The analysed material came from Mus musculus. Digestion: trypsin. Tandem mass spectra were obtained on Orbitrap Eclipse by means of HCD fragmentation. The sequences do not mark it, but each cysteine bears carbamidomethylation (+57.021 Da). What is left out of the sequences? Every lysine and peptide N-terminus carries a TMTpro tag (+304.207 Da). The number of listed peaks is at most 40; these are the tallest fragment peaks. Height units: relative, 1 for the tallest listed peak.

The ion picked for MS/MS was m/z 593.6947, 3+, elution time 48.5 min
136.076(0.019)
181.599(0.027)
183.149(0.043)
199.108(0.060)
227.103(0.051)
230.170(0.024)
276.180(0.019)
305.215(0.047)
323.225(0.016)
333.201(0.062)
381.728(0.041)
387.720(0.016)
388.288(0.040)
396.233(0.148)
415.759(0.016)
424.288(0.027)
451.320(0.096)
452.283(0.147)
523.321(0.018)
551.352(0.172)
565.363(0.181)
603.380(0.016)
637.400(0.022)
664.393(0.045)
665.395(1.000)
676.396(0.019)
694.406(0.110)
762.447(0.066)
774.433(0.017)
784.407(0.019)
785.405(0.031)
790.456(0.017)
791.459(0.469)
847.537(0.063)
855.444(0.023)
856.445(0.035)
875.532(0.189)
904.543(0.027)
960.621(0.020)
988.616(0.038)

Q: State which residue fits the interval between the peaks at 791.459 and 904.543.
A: Measured gap 113.084 versus residue mass 113.084: a match to leucine or isoleucine (L/I).

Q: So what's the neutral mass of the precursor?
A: 1778.062 Da, i.e. (m/z − 1.00728) × 3.

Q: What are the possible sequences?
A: FVNPLIPENK - high

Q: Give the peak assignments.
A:
m/z 451.320: y1
m/z 565.363: y2
m/z 694.406: y3
m/z 791.459: y4
m/z 396.233: y4(2+)
m/z 904.543: y5
m/z 664.393: y9(2+)
m/z 452.283: b1
m/z 551.352: b2
m/z 665.395: b3
m/z 762.447: b4
m/z 875.532: b5
m/z 988.616: b6
m/z 676.396: y3-H2O
m/z 774.433: y4-NH3
m/z 387.720: y4-NH3(2+)
m/z 424.288: a1
m/z 637.400: a3
m/z 847.537: a5
m/z 960.621: a6
m/z 199.108: int(PE-CO)
m/z 227.103: int(PE)
m/z 305.215: tag ion

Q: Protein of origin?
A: Acyl-coenzyme A thioesterase 9, mitochondrial (Acot9, Q9R0X4), residues 215 to 224 (other genes whose proteins hold it: 1).

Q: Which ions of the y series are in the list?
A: y1, y2, y3, y4, y5 and y9.

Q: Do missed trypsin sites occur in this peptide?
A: No missed sites.